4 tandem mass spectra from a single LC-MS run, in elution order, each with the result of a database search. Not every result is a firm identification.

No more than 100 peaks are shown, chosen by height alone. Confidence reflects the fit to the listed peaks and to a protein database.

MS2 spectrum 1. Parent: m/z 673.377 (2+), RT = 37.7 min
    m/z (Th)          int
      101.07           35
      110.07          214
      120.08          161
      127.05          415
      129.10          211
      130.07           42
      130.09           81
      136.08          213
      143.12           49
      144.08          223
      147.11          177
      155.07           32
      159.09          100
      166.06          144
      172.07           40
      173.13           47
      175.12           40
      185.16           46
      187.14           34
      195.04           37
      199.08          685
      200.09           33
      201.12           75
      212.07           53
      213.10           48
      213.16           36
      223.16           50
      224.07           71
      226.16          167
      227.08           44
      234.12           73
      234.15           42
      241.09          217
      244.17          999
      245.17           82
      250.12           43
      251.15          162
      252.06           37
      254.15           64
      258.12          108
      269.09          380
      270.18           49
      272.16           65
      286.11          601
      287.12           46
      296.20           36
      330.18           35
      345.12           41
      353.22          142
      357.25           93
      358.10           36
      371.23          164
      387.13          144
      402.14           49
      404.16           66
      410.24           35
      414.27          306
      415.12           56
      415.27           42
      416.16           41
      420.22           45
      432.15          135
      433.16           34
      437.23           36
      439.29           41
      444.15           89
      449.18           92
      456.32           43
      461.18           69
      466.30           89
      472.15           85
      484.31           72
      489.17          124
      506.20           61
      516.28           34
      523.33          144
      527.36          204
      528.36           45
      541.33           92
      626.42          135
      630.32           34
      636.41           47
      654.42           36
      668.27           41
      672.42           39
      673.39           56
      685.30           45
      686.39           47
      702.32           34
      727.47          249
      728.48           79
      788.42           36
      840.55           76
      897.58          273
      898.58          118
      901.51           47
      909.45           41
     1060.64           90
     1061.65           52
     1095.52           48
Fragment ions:
| m/z | ion |
|---|---|
| 147.11 | y1+ |
| 244.17 | y2+ |
| 357.25 | y3+ |
| 414.27 | y4+ |
| 527.36 | y5+ |
| 626.42 | y6+ |
| 727.47 | y7+ |
| 840.55 | y8+ |
| 897.58 | y9+ |
| 1060.64 | y10+ |
| 172.07 | b1+ |
| 286.11 | b2+ |
| 449.18 | b3+ |
| 506.20 | b4+ |
| 129.10 | y1-H2O+ |
| 130.09 | y1-NH3+ |
| 226.16 | y2-H2O+ |
| 269.09 | b2-NH3+ |
| 432.15 | b3-NH3+ |
| 489.17 | b4-NH3+ |
| 702.32 | b6-H2O+ |
| 144.08 | a1+ |
| 258.12 | a2+ |
| 173.13 | int(TV-CO) |
| 185.16 | int(VI-CO) |
| 201.12 | int(TV) |
| 213.16 | int(VI) |
| 254.15 | int(GLT-H2O) |
| 270.18 | int(VIG) |
| 272.16 | int(GLT) |
| 371.23 | int(GLTV) |
| 136.08 | Y immonium |
| 245.17 | y2+ isotope |
| 287.12 | b2+ isotope |
| 415.27 | y4+ isotope |
| 433.16 | b3-NH3+ isotope |
| 528.36 | y5+ isotope |
| 728.48 | y7+ isotope |
| 898.58 | y9+ isotope |
| 1061.65 | y10+ isotope |
Suggested sequence: (cam)-NNYGLTVIGLPK
Estimated confidence: moderate
Other possibilities: none found

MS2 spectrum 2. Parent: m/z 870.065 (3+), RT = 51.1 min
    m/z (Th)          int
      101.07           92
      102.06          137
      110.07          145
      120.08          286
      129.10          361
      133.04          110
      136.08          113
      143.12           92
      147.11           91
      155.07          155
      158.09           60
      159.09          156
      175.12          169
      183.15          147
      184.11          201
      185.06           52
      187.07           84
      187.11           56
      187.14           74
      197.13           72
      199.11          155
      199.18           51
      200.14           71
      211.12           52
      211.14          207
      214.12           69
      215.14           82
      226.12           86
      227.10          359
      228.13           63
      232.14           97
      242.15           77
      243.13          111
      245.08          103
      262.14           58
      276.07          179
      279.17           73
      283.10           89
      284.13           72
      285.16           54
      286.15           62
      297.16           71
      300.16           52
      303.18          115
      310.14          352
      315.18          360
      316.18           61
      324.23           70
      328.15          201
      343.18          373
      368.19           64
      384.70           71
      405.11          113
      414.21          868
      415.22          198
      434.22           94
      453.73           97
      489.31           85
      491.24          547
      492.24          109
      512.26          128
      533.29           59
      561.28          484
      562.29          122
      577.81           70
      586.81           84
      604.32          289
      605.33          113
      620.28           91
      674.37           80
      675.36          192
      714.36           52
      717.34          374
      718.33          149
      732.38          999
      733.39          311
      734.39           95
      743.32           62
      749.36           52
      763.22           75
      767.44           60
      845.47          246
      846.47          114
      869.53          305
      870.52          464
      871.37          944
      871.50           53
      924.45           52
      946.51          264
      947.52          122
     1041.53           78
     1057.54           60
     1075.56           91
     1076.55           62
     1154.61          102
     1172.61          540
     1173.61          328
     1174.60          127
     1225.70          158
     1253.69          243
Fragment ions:
| m/z | ion |
|---|---|
| 175.12 | y1+ |
| 232.14 | y2+ |
| 303.18 | y3+ |
| 434.22 | y4+ |
| 491.24 | y5+ |
| 604.32 | y6+ |
| 675.36 | y7+ |
| 732.38 | y8+ |
| 845.47 | y9+ |
| 946.51 | y10+ |
| 1075.56 | y11+ |
| 1172.61 | y12+ |
| 586.81 | y12++ |
| 343.18 | b2+ |
| 414.21 | b3+ |
| 561.28 | b4+ |
| 674.37 | b5+ |
| 158.09 | y1-NH3+ |
| 286.15 | y3-NH3+ |
| 1057.54 | y11-H2O+ |
| 1154.61 | y12-H2O+ |
| 577.81 | y12-H2O++ |
| 129.10 | a1+ |
| 315.18 | a2+ |
| 533.29 | a4+ |
| 187.07 | int(GE) |
| 187.14 | int(TL-CO) |
| 197.13 | int(TL-H2O) |
| 199.11 | int(EP-CO) |
| 215.14 | int(TL) |
| 227.10 | int(EP) |
| 242.15 | int(LGA) |
| 245.08 | int(DE) |
| 276.07 | int(C(cam)D) |
| 310.14 | int(PET-H2O) |
| 328.15 | int(PET) |
| 405.11 | int(EC(cam)D) |
| 102.06 | E immonium |
| 120.08 | F immonium |
| 133.04 | C(cam) immonium |
| 159.09 | W immonium |
| 316.18 | a2+ isotope |
| 415.22 | b3+ isotope |
| 492.24 | y5+ isotope |
| 562.29 | b4+ isotope |
| 605.33 | y6+ isotope |
| 733.39 | y8+ isotope |
| 734.39 | y8+ 2nd isotope |
| 846.47 | y9+ isotope |
| 947.52 | y10+ isotope |
| 1076.55 | y11+ isotope |
| 1173.61 | y12+ isotope |
| 1174.60 | y12+ 2nd isotope |
Suggested sequence: (cam)-VWAFLGDGEC(cam)DEPETLGAIGMAGR
Estimated confidence: moderate
Other possibilities: none found

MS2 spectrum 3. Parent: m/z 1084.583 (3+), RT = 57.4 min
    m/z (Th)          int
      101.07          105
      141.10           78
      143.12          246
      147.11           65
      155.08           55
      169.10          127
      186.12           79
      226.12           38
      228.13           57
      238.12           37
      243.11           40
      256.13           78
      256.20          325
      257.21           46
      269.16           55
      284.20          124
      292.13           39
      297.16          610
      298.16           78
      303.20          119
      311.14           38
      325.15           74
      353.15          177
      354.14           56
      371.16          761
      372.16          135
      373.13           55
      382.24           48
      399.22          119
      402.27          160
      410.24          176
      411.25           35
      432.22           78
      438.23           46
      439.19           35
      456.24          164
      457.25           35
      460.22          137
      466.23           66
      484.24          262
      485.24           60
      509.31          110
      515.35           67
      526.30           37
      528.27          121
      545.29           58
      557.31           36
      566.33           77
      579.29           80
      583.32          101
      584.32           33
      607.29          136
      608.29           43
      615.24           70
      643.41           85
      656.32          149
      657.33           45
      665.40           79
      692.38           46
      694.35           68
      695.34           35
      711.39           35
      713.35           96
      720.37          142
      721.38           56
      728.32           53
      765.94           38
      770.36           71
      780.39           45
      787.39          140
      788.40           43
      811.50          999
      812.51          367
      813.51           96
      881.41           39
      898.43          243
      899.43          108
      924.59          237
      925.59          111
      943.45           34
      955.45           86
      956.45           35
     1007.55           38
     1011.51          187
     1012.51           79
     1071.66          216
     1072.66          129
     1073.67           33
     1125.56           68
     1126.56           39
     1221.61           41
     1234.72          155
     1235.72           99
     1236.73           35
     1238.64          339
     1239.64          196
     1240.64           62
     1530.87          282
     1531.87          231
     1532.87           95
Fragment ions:
| m/z | ion |
|---|---|
| 147.11 | y1+ |
| 303.20 | y3+ |
| 402.27 | y4+ |
| 515.35 | y5+ |
| 643.41 | y7+ |
| 811.50 | y9+ |
| 924.59 | y10+ |
| 1071.66 | y11+ |
| 1234.72 | y12+ |
| 1530.87 | y15+ |
| 765.94 | y15++ |
| 1007.55 | y20++ |
| 284.20 | b2+ |
| 399.22 | b3+ |
| 528.27 | b4+ |
| 656.32 | b5+ |
| 713.35 | b6+ |
| 770.36 | b7+ |
| 898.43 | b8+ |
| 1011.51 | b9+ |
| 1125.56 | b10+ |
| 1238.64 | b11+ |
| 881.41 | b8-NH3+ |
| 1221.61 | b11-NH3+ |
| 143.12 | a1+ |
| 256.20 | a2+ |
| 141.10 | int(PA-CO) |
| 155.08 | int(PG) |
| 169.10 | int(PA) |
| 226.12 | int(PAG) |
| 228.13 | int(IN) |
| 238.12 | int(PGT-H2O) |
| 243.11 | int(QGG) |
| 256.13 | int(PGT) |
| 292.13 | int(QY) |
| 297.16 | int(PAQ) |
| 311.14 | int(YF) |
| 371.16 | int(PGTD) |
| 410.24 | int(IPAQ) |
| 460.22 | int(PAQY) |
| 484.24 | int(PGTDI) |
| 509.31 | int(PAGAIV) |
| 607.29 | int(PAQYF) |
| 720.37 | int(PAQYFL) |
| 101.07 | Q immonium |
| 257.21 | a2+ isotope |
| 298.16 | int(PAQ) isotope |
| 372.16 | int(PGTD) isotope |
| 411.25 | int(IPAQ) isotope |
| 485.24 | int(PGTDI) isotope |
| 608.29 | int(PAQYF) isotope |
| 657.33 | b5+ isotope |
| 721.38 | int(PAQYFL) isotope |
| 812.51 | y9+ isotope |
| 813.51 | y9+ 2nd isotope |
| 899.43 | b8+ isotope |
| 925.59 | y10+ isotope |
| 1012.51 | b9+ isotope |
| 1072.66 | y11+ isotope |
| 1073.67 | y11+ 2nd isotope |
| 1126.56 | b10+ isotope |
| 1235.72 | y12+ isotope |
| 1236.73 | y12+ 2nd isotope |
| 1239.64 | b11+ isotope |
| 1240.64 | b11+ 2nd isotope |
| 1531.87 | y15+ isotope |
| 1532.87 | y15+ 2nd isotope |
Suggested sequence: (cam)-LIDEQGGQINLPGTDIPAQYFLPAGAIVGVK
Estimated confidence: very weak
Other possibilities: (cam)-LLDEQGGQINLPGTDIPAQYFLPAGAIVGVK [very weak]

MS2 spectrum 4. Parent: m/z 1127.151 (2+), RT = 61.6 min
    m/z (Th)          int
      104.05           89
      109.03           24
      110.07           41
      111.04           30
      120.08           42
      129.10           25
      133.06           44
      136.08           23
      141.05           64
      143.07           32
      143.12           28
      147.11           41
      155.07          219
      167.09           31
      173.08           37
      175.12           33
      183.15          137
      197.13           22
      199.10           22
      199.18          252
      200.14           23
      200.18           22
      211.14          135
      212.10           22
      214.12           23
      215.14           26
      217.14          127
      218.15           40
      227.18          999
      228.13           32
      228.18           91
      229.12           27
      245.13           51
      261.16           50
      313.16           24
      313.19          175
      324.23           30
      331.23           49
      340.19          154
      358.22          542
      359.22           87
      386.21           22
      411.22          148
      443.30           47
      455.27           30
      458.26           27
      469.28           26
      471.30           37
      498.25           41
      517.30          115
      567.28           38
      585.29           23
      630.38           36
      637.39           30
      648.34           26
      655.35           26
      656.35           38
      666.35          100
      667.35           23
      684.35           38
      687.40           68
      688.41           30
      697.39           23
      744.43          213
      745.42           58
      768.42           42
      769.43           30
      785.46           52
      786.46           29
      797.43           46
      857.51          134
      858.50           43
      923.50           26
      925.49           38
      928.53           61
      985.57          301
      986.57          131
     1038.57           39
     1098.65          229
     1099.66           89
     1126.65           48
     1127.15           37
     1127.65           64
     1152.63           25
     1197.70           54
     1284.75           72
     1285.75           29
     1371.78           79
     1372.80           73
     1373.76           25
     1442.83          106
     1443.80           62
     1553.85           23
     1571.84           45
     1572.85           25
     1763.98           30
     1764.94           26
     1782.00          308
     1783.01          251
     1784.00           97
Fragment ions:
| m/z | ion |
|---|---|
| 147.11 | y1+ |
| 218.15 | y2+ |
| 331.23 | y3+ |
| 517.30 | y5+ |
| 630.38 | y6+ |
| 687.40 | y7+ |
| 744.43 | y8+ |
| 857.51 | y9+ |
| 985.57 | y11+ |
| 1098.65 | y12+ |
| 1284.75 | y14+ |
| 1371.78 | y15+ |
| 1442.83 | y16+ |
| 1782.00 | y19+ |
| 227.18 | b2+ |
| 358.22 | b3+ |
| 471.30 | b4+ |
| 129.10 | y1-H2O+ |
| 200.14 | y2-H2O+ |
| 1553.85 | y17-H2O+ |
| 1763.98 | y19-H2O+ |
| 199.18 | a2+ |
| 443.30 | a4+ |
| 1126.65 | parent++ |
| 183.15 | int(IP-CO) |
| 211.14 | int(IP) |
| 217.14 | int(IM-CO) |
| 228.13 | int(LGG) |
| 245.13 | int(IM) |
| 324.23 | int(IPL) |
| 340.19 | int(PLE) |
| 411.22 | int(PLEA) |
| 455.27 | int(IMIP) |
| 498.25 | int(PLEAS) |
| 585.29 | int(PLEASS) |
| 104.05 | M immonium |
| 200.18 | a2+ isotope |
| 228.18 | b2+ isotope |
| 359.22 | b3+ isotope |
| 688.41 | y7+ isotope |
| 986.57 | y11+ isotope |
| 1285.75 | y14+ isotope |
| 1783.01 | y19+ isotope |
Suggested sequence: LIMIPLEASSVIGALGGIGELAK at M+1
Estimated confidence: very strong
Other possibilities: none found
Modifications: none
Matched intensity: 68%
Order not shown by the fragments: P5-E7, S10-V11, G13-A14, G19-E20

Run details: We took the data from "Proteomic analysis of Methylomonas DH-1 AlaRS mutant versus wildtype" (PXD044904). Source species: Methylomonas sp. Cell lysate proteins (100 µg) in TEAB reduced with DTT, alkylated with IAA, trypsin-digested, desalted on Oasis HLB; nanoLC on PepMap C18 50 cm, 130 min gradient; Q Exactive Plus positive mode, data-dependent top 12. Sample details: strain: DH-1; material: cells; medium: nitrate mineral salts medium with 20% methane. Digestion enzyme: trypsin. Instrument and fragmentation method: Q Exactive Plus, HCD.